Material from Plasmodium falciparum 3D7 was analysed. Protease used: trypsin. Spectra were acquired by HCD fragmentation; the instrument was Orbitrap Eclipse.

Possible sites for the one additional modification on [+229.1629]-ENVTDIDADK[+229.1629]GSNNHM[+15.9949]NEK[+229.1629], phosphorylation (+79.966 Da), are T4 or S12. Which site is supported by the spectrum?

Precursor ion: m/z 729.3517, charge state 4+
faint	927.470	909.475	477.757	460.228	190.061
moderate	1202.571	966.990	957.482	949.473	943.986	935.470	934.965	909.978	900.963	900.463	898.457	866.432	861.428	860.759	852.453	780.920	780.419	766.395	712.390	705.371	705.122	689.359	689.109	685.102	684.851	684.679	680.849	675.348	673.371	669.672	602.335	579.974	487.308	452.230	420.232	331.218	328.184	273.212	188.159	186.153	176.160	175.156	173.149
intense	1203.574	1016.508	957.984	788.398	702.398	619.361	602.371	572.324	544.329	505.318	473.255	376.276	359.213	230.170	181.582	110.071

A modification at S12 accounts for b5 at 788.398, b7 at 1016.508 and b9 at 1202.571, whereas one at T4 does not. Localized to S12: [+229.1629]-ENVTDIDADK[+229.1629]GS[+79.9663]NNHM[+15.9949]NEK[+229.1629].

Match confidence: 99%
Fragment annotation:
110.071,immonium H
230.170,whole tag
331.218,a1
359.213,b1
376.276,y1
420.232,y5-CH4SO++
452.230,y5++
473.255,b2
487.308,y2-H2O
505.318,y2
544.329,a3
572.324,b3
602.335,y3-NH3
619.361,y3
673.371,b4
702.398,y4-CH4SO
766.395,y4
780.419,b10++
780.920,b10++ isotope
788.398,b5
900.463,b13-H3PO4++
900.963,y12-H3PO4++
957.482,b14-H3PO4++
957.984,b14-H3PO4++ isotope
1016.508,b7
1202.571,b9
1203.574,b9 isotope